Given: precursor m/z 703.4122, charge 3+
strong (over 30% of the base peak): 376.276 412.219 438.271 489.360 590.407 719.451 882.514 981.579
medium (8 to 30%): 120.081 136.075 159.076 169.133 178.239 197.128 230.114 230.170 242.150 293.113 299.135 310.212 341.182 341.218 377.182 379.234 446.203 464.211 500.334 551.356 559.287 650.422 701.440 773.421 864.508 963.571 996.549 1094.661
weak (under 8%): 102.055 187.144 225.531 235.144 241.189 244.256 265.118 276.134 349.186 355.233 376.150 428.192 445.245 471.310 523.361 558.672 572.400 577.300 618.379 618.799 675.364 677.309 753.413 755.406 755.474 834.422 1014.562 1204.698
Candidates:
#1 TGAFSIPVIQIVYETLK[TMT6plex]: secure, 99%
Theoretical neutral mass: 2107.2132 Da
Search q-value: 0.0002
Organism: Felis catus
Precursor neutral mass: 2107.215 Da
Order taken from the database: T1-G2, P7-V8, I9-Q10
Peak identities: imm(E) (102.055); imm(F) (120.081); imm(Y) (136.075); b2 (159.076); internal PV-CO (169.133); internal PV (197.128); b3 (230.114); tag ion (230.170); internal IQ (242.150); internal YE-CO (265.118); internal GAF (276.134); internal YE (293.113); internal IPV (310.212); internal VIQ (341.218); a4 (349.186); internal IQI (355.233); y1 (376.276); b4 (377.182); internal PVIQ (438.271); internal FSIP (445.245); b5-H2O (446.203); b5 (464.211); y2 (489.360); internal PVIQI (551.356); b6-H2O (559.287); y3-H2O (572.400); b6 (577.300); y3 (590.407); internal PVIQIV (650.422); y4-H2O (701.440); y4 (719.451); b8-H2O (755.406); b8 (773.421); y5-H2O (864.508); y5 (882.514); y6-H2O (963.571); y6 (981.579); b10-H2O (996.549); b10 (1014.562); y7 (1094.661)

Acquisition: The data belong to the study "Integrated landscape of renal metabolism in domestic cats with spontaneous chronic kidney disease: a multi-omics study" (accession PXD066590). This sample is of Felis catus origin. Experimental condition: material: kidney medulla. The peptides come from proteins digested with trypsin. Tandem mass spectra were obtained on Orbitrap Fusion Lumos.